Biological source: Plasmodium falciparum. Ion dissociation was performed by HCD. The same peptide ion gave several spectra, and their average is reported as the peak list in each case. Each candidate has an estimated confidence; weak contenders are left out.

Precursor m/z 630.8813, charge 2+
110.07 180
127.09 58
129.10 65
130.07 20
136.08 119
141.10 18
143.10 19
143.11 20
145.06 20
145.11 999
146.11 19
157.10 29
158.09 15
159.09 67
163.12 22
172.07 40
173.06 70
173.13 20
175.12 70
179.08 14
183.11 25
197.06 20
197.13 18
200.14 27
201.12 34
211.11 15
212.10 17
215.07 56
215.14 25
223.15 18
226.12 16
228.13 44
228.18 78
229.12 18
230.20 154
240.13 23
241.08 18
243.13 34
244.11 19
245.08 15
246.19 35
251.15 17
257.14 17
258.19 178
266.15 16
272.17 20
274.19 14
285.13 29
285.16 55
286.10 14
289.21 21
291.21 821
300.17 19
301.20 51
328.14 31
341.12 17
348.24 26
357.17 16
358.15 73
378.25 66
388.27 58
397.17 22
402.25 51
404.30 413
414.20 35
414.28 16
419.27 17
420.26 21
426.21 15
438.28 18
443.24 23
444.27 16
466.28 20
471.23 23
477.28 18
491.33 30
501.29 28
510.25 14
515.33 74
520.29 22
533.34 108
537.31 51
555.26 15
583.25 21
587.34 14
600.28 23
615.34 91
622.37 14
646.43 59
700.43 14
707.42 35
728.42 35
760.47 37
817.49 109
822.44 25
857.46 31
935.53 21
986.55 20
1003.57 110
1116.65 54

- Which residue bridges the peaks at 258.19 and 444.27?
  The residue matching the gap of 186.08 is tryptophan (W), residue mass 186.08.

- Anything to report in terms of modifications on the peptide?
  Yes, as follows: an iTRAQ 4-plex tag on the N-terminus and an iTRAQ 4-plex tag on K8.

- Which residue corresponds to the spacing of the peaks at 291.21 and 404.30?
  They sit 113.09 apart, and that matches leucine or isoleucine (L/I) (residue mass 113.08).

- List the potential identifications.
  [iTRAQ4plex]-IWGNLEIK[iTRAQ4plex]
Confidence: 99%

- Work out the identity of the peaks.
  145.11 [intact tag], 146.11 [intact tag 13C], 159.09 [W immonium], 172.07 [int GN], 200.14 [int NL-CO], 215.14 [int LE-CO], 228.13 [int NL], 230.20 [a1], 243.13 [int LE], 244.11 [int WG], 258.19 [b1], 274.19 [y1-NH3], 285.16 [int GNL], 291.21 [y1], 357.17 [int NLE], 358.15 [int WGN], 404.30 [y2], 414.20 [int GNLE], 444.27 [b2], 471.23 [int WGNL], 515.33 [y3-H2O], 533.34 [y3], 587.34 [a4], 615.34 [b4], 622.37 [precursor-NH3^2], 646.43 [y4], 700.43 [a5], 728.42 [b5], 760.47 [y5], 817.49 [y6], 857.46 [b6], 986.55 [y7-NH3], 1003.57 [y7]